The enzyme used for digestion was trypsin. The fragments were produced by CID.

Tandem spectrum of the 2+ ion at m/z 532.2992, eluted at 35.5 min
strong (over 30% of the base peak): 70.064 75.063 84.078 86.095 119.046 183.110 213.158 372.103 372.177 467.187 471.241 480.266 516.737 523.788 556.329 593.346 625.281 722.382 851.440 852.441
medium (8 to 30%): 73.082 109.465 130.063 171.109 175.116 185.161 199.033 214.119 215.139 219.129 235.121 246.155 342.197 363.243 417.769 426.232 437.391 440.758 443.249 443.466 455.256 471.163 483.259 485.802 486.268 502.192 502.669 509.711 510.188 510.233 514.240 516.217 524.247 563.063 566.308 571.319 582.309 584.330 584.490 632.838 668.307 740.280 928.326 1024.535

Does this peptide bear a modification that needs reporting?
Modifications to report: none.

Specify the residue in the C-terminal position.
The residue is arginine (R).

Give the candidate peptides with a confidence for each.
#1 VLEEIPHAR - very high, 99%

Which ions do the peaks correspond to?
70.064 immonium P | 86.095 immonium L/I | 175.116 y1 | 185.161 a2 | 213.158 b2 | 246.155 y2 | 342.197 b3 | 443.249 a4 | 471.241 b4 | 480.266 y4 | 523.788 precursor-NH3++ | 556.329 a5 | 566.308 b5-H2O | 584.330 b5 | 593.346 y5 | 722.382 y6 | 851.440 y7

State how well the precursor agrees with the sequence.
The expected m/z is 532.2984, making the error +1.6 ppm.

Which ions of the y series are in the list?
y1, y2, y4, y5, y6 and y7.